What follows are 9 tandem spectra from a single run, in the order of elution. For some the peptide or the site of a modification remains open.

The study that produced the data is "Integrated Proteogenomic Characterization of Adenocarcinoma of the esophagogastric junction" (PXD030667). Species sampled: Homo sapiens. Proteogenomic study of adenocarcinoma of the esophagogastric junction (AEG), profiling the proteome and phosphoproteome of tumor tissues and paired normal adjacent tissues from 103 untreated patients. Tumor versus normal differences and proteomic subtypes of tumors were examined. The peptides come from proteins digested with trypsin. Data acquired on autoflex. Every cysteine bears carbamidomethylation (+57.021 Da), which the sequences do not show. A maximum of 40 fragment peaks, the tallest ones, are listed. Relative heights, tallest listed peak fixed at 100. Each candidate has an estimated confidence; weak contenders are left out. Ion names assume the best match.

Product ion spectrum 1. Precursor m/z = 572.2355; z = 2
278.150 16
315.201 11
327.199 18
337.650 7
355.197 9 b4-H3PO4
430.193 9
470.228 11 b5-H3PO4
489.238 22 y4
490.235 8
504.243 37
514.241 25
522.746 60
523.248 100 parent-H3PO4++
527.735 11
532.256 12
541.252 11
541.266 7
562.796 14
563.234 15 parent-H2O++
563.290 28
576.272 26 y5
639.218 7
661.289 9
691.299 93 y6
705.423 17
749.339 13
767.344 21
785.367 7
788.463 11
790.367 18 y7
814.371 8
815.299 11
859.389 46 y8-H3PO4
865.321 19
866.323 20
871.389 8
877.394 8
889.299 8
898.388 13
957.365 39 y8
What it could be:
1) SVS(+79.97)VDSGEQR (95%)
Modified residues: phosphorylation on S3
Elemental formula: C41H71N14O22P
Protein match: B-cell CLL/lymphoma 9-like protein (BCL9L, Q86UU0)
Protein's organism: Homo sapiens

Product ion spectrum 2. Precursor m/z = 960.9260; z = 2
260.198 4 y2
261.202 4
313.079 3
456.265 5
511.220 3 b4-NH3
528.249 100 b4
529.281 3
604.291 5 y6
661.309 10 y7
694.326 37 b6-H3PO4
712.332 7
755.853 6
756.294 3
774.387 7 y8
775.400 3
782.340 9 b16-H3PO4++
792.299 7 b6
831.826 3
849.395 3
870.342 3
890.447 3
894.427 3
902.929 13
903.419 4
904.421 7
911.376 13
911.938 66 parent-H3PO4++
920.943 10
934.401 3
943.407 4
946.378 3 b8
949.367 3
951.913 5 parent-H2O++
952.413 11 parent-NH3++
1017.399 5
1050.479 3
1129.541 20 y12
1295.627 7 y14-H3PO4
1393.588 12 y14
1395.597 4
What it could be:
1) RQQDPS(+79.97)PGSNLGGGDDLK (90%)
Modified residues: phosphorylation on S6
Elemental formula: C74H122N25O33P
Protein match: Isoform 2 of Core-binding factor subunit beta (CBFB, Q13951-2)
Protein's organism: Homo sapiens

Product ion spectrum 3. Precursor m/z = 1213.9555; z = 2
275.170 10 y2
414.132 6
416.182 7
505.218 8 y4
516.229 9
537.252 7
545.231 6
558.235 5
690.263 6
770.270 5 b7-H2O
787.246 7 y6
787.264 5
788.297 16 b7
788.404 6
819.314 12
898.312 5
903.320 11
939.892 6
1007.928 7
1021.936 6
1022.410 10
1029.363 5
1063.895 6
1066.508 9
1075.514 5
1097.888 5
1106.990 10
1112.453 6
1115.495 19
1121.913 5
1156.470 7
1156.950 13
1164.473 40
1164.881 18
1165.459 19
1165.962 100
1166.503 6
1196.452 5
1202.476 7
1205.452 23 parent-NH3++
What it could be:
1) EGDELEDNGKNFYES(+79.97)DDDQK (55%)
2) anything else (45%)

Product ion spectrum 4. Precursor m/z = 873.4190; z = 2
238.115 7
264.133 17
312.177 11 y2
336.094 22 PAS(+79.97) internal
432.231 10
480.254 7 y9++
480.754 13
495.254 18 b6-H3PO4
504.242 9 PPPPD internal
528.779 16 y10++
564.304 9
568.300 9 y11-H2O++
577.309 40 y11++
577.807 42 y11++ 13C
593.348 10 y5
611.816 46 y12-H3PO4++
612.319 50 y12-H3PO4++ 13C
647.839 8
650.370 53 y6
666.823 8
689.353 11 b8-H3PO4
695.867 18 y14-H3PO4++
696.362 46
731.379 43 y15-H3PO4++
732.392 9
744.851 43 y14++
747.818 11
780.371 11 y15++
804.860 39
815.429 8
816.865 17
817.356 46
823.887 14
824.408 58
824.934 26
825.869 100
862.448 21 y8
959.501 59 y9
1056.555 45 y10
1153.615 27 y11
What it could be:
1) SVAPAS(+79.97)PPPPDGPLAHR (99%)
Modified residues: phosphorylation on S6
Elemental formula: C74H117N22O25P
Protein match: Protein FAM83E (FAM83E, Q2M2I3)
Protein's organism: Homo sapiens

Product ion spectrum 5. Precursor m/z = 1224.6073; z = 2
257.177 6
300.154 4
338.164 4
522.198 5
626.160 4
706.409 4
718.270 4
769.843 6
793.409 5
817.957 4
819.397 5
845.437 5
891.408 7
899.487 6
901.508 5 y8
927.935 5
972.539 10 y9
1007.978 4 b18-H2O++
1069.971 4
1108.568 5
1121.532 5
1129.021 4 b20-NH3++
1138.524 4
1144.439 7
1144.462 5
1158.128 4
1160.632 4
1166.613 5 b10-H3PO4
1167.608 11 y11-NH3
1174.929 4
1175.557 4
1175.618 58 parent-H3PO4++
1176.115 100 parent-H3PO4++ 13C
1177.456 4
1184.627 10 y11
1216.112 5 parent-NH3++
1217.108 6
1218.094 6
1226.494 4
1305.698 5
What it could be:
1) RVS(+79.97)QDLEVEKPDASPTSLQLR (55%)
2) anything else (45%)

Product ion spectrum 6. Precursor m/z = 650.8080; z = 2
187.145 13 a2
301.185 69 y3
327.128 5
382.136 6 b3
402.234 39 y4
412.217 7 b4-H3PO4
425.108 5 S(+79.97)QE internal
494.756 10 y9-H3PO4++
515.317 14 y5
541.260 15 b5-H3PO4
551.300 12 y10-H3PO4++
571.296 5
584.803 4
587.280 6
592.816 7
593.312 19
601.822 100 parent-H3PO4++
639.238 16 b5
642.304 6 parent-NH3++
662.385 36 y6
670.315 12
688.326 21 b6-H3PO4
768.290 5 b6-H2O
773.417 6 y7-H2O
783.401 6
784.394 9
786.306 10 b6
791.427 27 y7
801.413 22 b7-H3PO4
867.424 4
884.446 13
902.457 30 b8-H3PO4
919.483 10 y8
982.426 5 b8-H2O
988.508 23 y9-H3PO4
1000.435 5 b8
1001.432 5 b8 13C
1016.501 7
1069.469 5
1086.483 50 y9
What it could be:
1) TIS(+79.97)QEFLTPGK (99%)
Modified residues: phosphorylation on S3
Elemental formula: C55H90N13O21P
Protein match: Nexilin (NEXN, Q0ZGT2)
Protein's organism: Homo sapiens

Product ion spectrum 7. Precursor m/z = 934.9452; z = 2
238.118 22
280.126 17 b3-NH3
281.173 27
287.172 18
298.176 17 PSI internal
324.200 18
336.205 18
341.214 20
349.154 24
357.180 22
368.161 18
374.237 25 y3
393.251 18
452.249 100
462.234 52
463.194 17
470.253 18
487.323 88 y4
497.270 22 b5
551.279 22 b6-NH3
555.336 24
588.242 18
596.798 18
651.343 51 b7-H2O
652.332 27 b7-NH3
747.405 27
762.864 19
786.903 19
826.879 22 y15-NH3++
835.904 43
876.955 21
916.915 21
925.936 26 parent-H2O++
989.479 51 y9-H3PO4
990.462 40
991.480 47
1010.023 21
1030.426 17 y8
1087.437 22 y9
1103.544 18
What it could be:
1) QAPSIATIGS(+79.97)TCDLNLK (60%)
2) QAPSIATIGST(+79.97)CDLNLK (30%)
Too few site-determining ions to place the modification firmly.
Protein match: Filamin-C (FLNC, Q14315)
Protein's organism: Homo sapiens

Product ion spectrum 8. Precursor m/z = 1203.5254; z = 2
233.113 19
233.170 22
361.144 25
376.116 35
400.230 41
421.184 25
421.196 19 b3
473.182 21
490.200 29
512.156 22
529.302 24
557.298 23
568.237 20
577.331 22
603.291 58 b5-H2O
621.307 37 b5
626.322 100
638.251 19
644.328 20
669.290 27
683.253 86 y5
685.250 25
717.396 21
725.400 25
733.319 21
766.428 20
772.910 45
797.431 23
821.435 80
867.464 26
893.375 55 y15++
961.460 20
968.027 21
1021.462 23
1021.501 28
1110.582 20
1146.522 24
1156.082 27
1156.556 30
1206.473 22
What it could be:
1) FICVTPTTCSNTIDLPM(+15.99)S(+79.97)PR (50%)
2) FICVTPTTCSNT(+79.97)IDLPM(+15.99)SPR (5%)
3) anything else (45%)
Too few site-determining ions to place the modification firmly.

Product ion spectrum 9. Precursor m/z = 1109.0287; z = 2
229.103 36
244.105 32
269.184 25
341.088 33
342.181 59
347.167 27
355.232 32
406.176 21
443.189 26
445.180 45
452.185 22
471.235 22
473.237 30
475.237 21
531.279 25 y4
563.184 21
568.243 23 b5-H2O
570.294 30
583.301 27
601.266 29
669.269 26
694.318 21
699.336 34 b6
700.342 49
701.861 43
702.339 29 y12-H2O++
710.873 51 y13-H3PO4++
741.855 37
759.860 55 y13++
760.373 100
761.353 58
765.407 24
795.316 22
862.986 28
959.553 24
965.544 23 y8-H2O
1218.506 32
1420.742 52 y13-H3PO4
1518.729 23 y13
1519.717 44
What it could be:
1) EVEPMLPPSSS(+79.97)EPILVEQR (30%)
2) EVEPMLPPSS(+79.97)SEPILVEQR (20%)
3) EVEPMLPPS(+79.97)SSEPILVEQR (10%)
4) anything else (40%)
Too few site-determining ions to place the modification firmly.